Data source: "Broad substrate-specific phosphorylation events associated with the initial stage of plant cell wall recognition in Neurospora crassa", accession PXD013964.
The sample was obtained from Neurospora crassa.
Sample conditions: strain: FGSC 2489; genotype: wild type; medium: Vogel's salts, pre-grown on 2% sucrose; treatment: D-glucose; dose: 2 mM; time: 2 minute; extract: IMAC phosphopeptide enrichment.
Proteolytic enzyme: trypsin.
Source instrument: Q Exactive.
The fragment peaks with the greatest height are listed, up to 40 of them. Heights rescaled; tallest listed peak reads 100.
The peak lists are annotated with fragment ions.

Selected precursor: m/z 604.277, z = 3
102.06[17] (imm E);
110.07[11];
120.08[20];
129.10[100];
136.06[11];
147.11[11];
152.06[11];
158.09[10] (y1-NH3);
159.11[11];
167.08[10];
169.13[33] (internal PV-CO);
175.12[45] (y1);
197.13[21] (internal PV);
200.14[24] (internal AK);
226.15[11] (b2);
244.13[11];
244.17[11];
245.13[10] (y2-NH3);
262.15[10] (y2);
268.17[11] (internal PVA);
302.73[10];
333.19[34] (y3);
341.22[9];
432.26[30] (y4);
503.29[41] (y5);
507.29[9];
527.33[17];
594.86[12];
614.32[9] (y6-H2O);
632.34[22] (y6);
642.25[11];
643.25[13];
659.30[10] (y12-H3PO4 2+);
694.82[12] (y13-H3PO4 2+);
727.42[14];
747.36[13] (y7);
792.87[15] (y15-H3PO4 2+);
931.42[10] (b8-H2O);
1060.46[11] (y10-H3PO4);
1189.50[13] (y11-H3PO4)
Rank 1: KPVAKEES[Phospho]DDEAVASR (confidence 0.99)
Modifications: phosphorylation on S8; Chemical formula: C71H120N21O32P; Intensity explained: 58%; Cleavages seen: 8 of 15; From protein: Casein kinase substrate phosphoprotein PP28 domain-containing protein (NCU06101, Q7S5I6); Protein positions: 145-160